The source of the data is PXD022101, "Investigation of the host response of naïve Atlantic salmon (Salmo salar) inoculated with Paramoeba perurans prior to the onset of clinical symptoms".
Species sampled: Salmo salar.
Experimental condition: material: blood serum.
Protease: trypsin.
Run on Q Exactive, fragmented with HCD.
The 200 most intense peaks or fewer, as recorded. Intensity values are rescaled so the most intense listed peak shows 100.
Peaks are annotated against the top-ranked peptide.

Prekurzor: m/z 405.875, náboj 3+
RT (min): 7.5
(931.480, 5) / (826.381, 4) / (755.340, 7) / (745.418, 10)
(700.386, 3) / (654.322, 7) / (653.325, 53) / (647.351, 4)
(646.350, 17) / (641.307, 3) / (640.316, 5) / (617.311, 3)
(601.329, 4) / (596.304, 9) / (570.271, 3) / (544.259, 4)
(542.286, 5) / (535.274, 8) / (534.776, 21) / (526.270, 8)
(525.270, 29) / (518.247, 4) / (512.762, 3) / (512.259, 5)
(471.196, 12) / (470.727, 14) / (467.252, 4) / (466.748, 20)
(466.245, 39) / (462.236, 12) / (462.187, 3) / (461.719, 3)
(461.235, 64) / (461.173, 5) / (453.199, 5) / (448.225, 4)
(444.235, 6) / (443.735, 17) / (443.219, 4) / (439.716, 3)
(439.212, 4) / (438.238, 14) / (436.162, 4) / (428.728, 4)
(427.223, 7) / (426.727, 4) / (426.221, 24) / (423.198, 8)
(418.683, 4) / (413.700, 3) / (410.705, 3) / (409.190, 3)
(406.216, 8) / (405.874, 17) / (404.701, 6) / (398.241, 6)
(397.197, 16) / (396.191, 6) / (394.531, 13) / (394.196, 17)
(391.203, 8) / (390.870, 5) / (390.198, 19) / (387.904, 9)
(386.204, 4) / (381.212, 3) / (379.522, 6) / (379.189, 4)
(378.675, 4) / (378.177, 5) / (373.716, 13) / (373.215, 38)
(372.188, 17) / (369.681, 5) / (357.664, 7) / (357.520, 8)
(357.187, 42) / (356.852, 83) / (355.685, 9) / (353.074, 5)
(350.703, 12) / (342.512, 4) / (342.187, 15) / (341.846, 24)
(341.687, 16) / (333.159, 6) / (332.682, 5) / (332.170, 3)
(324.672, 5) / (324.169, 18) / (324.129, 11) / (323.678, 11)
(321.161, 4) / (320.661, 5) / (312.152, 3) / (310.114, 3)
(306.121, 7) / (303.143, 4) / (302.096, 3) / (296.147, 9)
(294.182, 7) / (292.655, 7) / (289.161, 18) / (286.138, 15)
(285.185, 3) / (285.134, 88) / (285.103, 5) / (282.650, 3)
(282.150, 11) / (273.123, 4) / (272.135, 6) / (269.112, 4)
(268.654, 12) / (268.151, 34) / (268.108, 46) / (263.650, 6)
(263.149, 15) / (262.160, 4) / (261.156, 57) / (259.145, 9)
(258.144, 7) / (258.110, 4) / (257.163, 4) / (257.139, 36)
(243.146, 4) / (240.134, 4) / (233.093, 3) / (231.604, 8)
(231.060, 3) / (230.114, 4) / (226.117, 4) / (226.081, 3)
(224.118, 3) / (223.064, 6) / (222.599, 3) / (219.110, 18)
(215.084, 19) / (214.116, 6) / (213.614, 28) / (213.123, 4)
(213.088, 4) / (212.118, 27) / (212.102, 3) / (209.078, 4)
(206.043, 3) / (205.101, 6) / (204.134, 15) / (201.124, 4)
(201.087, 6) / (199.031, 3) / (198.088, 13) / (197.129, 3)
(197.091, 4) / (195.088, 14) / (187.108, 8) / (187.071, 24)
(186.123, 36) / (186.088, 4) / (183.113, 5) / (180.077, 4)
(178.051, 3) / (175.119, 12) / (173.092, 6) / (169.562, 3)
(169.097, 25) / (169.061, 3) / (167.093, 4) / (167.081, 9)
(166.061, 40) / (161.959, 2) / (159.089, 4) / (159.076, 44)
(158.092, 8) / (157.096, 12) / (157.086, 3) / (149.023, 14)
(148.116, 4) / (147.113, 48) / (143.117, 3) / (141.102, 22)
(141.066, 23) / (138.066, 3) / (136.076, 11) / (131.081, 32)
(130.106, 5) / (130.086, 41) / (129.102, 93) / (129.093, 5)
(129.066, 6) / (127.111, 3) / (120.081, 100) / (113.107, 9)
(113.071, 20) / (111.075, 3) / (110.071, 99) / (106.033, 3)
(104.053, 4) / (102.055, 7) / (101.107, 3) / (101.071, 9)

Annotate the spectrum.
101.107 immonium K; 102.055 immonium E; 110.071 immonium H; 111.075 immonium H isotope; 120.081 immonium F; 129.102 y1-H2O; 130.086 y1-NH3; 130.106 y1-H2O isotope; 131.081 y3²⁺; 147.113 y1; 148.116 y1 isotope; 186.123 y2-H2O; 187.108 y2-NH3; 204.134 y2; 243.146 y3-H2O; 257.139 a2; 258.110 int(AEG); 258.144 a2 isotope; 261.156 y3; 262.160 y3 isotope; 285.134 b2; 286.138 int(GEV); 306.121 int(HGE-H2O); 323.678 y6²⁺; 324.129 int(HGE); 356.852 y10³⁺; 357.187 y10³⁺ isotope; 357.520 y10³⁺ 2nd isotope; 369.681 b6-NH3²⁺; 372.188 y4-H2O; 373.215 y7²⁺; 373.716 y7²⁺ isotope; 386.204 int(K(cam)AE); 390.198 y4; 391.203 y4 isotope; 405.874 precursor³⁺; 423.198 int(HGEV); 428.728 y8-H2O²⁺; 461.235 y5; 462.236 y5 isotope; 466.245 y9²⁺; 466.748 y9²⁺ isotope; 467.252 y9²⁺ 2nd isotope; 471.196 b4; 534.776 y10²⁺; 535.274 y10²⁺ isotope; 570.271 b5; 646.350 y6; 647.351 y6 isotope; 745.418 y7; 931.480 y9

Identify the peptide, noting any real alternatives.
FHGEVK(cam)AEGGK, 0.90